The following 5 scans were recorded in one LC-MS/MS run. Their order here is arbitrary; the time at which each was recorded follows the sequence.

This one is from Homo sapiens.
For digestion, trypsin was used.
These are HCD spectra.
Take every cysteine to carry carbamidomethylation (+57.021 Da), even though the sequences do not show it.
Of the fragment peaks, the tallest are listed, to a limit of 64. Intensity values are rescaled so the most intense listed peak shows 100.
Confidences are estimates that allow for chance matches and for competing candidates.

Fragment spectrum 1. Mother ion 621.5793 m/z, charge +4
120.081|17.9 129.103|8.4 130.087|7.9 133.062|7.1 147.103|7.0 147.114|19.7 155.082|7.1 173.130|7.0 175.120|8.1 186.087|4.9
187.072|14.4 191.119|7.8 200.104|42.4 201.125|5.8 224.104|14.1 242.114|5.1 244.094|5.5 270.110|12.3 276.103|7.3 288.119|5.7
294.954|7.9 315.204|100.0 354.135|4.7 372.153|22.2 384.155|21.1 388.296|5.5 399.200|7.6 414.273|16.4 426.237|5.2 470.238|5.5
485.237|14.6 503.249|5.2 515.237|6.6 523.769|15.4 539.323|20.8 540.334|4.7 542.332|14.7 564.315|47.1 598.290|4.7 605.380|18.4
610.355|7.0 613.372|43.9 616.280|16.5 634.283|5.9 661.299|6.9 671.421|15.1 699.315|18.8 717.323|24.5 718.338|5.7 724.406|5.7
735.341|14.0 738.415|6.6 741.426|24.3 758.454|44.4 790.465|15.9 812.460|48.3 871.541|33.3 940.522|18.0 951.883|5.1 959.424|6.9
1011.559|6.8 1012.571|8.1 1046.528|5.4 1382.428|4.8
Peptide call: M(ox)QGSITTPGSIALAQAQAQAQVPAK
Estimated probability: 99%
Close rivals: none
Labelled peaks:
- y1-H2O, 129.103
- y1-NH3, 130.087
- y1, 147.114
- internal PG, 155.082
- internal QG, 186.087
- internal AQ, 200.104
- y2-NH3, 201.125
- internal PGS-H2O, 224.104
- internal PGS, 242.114
- b2, 276.103
- y3, 315.204
- internal AQAQ, 399.200
- y4, 414.273
- internal PGSIA, 426.237
- b5-H2O, 515.237
- internal PGSIAL, 539.323
- y5, 542.332
- y6, 613.372
- b6-H2O, 616.280
- b6, 634.283
- b7-H2O, 717.323
- y7-NH3, 724.406
- b7, 735.341
- y7, 741.426
- y8, 812.460
- y9, 940.522
- b10-NH3, 959.424
- y10, 1011.559
- y10 13C, 1012.571
Elution time: 45.2 minutes

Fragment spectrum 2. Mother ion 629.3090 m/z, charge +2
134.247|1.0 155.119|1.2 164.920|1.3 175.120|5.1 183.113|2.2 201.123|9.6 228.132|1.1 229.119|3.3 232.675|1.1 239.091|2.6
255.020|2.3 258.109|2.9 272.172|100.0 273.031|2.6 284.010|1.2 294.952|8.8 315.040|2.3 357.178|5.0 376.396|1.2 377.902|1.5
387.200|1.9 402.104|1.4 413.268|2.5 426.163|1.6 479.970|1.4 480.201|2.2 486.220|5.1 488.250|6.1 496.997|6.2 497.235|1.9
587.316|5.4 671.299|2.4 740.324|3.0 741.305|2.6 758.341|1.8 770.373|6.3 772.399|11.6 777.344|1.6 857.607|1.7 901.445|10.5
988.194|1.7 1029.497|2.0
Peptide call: N(deam)LQEGQVTDPR
Estimated probability: 99%
Close rivals: none
Labelled peaks:
- y1, 175.120
- a2, 201.123
- b2, 229.119
- internal QE, 258.109
- y2, 272.172
- b3, 357.178
- y3, 387.200
- b4, 486.220
- y4, 488.250
- y5, 587.316
- b6, 671.299
- b7, 770.373
- y7, 772.399
- y8, 901.445
- y9, 1029.497
Elution time: 29.0 minutes

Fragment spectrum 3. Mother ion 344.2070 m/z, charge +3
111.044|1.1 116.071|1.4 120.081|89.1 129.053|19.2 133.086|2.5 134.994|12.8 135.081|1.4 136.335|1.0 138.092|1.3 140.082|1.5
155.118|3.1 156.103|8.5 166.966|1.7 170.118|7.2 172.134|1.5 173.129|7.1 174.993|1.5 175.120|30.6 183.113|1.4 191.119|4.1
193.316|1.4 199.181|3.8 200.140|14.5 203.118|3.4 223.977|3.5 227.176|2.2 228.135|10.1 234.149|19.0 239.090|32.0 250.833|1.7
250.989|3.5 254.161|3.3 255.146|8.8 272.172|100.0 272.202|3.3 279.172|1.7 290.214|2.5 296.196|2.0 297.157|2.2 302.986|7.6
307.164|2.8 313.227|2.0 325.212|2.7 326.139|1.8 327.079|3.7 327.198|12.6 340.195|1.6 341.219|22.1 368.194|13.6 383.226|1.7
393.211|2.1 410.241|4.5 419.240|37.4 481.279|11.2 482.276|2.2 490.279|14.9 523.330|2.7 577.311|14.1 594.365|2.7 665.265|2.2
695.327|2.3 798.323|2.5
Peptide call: NLILSAFPR
Estimated probability: 99%
Close rivals: none
Labelled peaks:
- Imm-F, 120.081
- y1, 175.120
- internal LI-CO, 199.181
- a2, 200.140
- internal LI, 227.176
- b2, 228.135
- y2-H2O, 254.161
- y2-NH3, 255.146
- y2, 272.172
- a3, 313.227
- b3, 341.219
- y3, 419.240
- y4, 490.279
- b5-H2O, 523.330
- y5, 577.311
- b6-H2O, 594.365
Elution time: 50.7 minutes

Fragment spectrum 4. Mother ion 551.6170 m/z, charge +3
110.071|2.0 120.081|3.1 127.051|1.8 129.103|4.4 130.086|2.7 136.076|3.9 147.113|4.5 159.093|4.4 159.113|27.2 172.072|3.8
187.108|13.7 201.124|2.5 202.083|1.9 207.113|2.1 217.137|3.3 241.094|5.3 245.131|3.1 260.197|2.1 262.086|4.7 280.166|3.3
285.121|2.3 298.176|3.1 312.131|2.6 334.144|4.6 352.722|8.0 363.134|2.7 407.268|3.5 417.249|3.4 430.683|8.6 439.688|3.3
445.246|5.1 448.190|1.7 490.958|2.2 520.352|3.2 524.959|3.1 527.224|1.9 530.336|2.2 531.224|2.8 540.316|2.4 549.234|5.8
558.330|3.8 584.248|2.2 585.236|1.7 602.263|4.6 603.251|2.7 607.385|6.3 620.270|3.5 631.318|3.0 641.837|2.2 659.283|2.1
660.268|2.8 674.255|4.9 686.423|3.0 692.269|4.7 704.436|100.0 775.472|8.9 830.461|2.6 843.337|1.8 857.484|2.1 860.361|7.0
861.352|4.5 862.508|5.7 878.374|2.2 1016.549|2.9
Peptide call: SVM(ox)NTAGNSAPSLFLK
Estimated probability: 99%
Close rivals: none
Labelled peaks:
- Imm-F, 120.081
- y1-H2O, 129.103
- y1-NH3, 130.086
- y1, 147.113
- a2, 159.113
- internal GN, 172.072
- b2, 187.108
- internal SL, 201.124
- internal NS, 202.083
- y2, 260.197
- internal M(ox)N, 262.086
- internal PSL-H2O, 280.166
- internal PSL, 298.176
- b3, 334.144
- y6^2, 352.722
- internal M(ox)NT, 363.134
- y3, 407.268
- internal PSLF, 445.246
- b4, 448.190
- y4, 520.352
- b5-H2O, 531.224
- b5, 549.234
- internal PSLFL, 558.330
- b6-H2O, 602.263
- b6-NH3, 603.251
- y5, 607.385
- b6, 620.270
- b7-H2O, 659.283
- b7-NH3, 660.268
- y6-H2O, 686.423
- y6, 704.436
- y7, 775.472
- b9-H2O, 860.361
- b9-NH3, 861.352
- y8, 862.508
- b9, 878.374
- y10-NH3, 1016.549
Elution time: 44.3 minutes

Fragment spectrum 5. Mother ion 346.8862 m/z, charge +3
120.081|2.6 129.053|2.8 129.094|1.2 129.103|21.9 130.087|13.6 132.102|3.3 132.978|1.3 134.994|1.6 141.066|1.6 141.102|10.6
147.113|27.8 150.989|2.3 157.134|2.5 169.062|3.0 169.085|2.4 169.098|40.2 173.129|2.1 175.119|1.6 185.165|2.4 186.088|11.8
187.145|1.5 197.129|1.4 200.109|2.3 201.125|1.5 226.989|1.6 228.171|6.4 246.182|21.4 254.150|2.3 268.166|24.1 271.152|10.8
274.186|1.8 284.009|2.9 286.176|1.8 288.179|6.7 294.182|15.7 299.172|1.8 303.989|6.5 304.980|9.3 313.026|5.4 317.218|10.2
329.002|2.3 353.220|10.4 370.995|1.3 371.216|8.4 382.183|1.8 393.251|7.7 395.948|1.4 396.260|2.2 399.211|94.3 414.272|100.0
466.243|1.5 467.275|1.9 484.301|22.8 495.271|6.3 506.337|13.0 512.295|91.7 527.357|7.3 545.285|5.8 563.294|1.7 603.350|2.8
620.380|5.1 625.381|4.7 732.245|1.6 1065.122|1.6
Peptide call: RNQLLPAVK
Estimated probability: 99%
Close rivals: none
Labelled peaks:
- y1-H2O, 129.103
- y1-NH3, 130.087
- internal PA-CO, 141.102
- y1, 147.113
- internal PA, 169.098
- b3^2, 200.109
- y2-H2O, 228.171
- y2, 246.182
- internal PAV, 268.166
- b2, 271.152
- y3, 317.218
- a3, 371.216
- b3-NH3, 382.183
- y4-H2O, 396.260
- b3, 399.211
- y4, 414.272
- a4, 484.301
- b4-NH3, 495.271
- b4, 512.295
- y5, 527.357
- b5, 625.381
Elution time: 34.2 minutes